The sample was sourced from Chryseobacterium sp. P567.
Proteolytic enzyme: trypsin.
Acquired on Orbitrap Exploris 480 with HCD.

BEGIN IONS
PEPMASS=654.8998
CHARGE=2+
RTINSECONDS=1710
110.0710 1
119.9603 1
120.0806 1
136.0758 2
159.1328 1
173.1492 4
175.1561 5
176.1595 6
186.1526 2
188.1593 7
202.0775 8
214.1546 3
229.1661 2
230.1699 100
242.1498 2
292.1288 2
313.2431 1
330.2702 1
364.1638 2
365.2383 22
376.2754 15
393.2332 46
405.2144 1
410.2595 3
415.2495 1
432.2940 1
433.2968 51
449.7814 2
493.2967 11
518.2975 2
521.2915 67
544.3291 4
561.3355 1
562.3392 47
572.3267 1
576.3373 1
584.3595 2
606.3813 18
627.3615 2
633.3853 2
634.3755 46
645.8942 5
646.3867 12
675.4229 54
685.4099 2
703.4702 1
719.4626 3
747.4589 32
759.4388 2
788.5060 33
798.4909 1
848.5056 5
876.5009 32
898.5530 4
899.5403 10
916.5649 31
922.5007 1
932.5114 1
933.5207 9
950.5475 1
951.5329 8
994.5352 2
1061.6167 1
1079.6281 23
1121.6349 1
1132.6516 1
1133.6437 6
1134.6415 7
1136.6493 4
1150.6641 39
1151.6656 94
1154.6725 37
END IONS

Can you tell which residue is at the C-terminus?
Lysine, symbol K.

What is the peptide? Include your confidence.
(+229.16)-YQIIEGK(+229.16)
Chance of being right: 0.99

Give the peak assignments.
136.0758 [immonium Y] | 214.1546 [int QI-28] | 230.1699 [tag ion] | 242.1498 [int QI] | 365.2383 [a1] | 376.2754 [y1] | 393.2332 [b1] | 433.2968 [y2] | 449.7814 [y6-18^2+] | 493.2967 [a2] | 521.2915 [b2] | 544.3291 [y3-18] | 562.3392 [y3] | 606.3813 [a3] | 634.3755 [b3] | 645.8942 [precursor-18^2+] | 646.3867 [precursor-17^2+] | 675.4229 [y4] | 719.4626 [a4] | 747.4589 [b4] | 788.5060 [y5] | 848.5056 [a5] | 876.5009 [b5] | 898.5530 [y6-18] | 899.5403 [y6-17] | 916.5649 [y6] | 933.5207 [b6]

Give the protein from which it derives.
Trigger factor (EG352_10870, A0AAD0YSS9, Chryseobacterium indologenes), residues 347 to 353 (not unique: other genes encoding it, 5).

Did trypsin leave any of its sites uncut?
It has none.

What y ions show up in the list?
y1, y2, y3, y4, y5 and y6.

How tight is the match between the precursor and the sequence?
The calculated m/z equals 654.9000; accordingly, the error equals -0.3 ppm.